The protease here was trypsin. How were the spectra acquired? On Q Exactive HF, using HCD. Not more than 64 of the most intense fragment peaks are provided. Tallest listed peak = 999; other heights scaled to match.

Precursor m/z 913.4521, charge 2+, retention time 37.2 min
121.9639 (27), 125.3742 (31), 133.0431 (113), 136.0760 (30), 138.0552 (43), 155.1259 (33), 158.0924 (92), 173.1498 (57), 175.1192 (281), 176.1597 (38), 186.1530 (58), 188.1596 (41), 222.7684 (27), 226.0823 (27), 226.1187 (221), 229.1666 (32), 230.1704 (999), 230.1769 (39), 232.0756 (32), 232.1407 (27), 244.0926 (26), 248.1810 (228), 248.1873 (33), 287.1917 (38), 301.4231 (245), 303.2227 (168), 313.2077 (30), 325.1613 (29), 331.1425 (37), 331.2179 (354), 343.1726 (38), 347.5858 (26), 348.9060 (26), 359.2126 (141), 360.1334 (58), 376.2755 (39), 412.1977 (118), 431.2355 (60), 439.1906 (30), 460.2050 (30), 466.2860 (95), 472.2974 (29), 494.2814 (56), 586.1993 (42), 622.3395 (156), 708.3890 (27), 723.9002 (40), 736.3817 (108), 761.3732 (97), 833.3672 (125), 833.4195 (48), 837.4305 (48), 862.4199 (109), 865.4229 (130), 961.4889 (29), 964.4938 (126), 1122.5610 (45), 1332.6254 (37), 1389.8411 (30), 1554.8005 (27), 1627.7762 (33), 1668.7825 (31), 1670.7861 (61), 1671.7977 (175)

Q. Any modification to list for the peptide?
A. Yes, this peptide has a TMT 6/10/11-plex tag on the N-terminus and carbamidomethylation on C10.

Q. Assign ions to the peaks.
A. 230.1704 = intact tag, 331.2179 = b1, 175.1192 = y1, 303.2227 = a1, 622.3395 = b3, 865.4229 = b5, 964.4938 = b6, 133.0431 = Imm-C(cam), 862.4199 = y8, 736.3817 = b4, 761.3732 = y7, 466.2860 = a2, 158.0924 = y1-17, 431.2355 = y4, 360.1334 = internal-C[Carbamidomethyl]AQ, 494.2814 = b2, 837.4305 = a5, 1122.5610 = b8, 343.1726 = y3-17, 331.1425 = internal-GLC[Carbamidomethyl], 1332.6254 = y12, 136.0760 = Imm-Y, 961.4889 = y9, 708.3890 = a4, 232.1407 = y2

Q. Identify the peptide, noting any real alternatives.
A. [TMT6plex]-TYQNEVTGLC[Carbamidomethyl]AQGR - fairly confident

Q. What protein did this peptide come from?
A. Nesprin-1 (Syne1, Q6ZWR6), residues 4503 to 4516.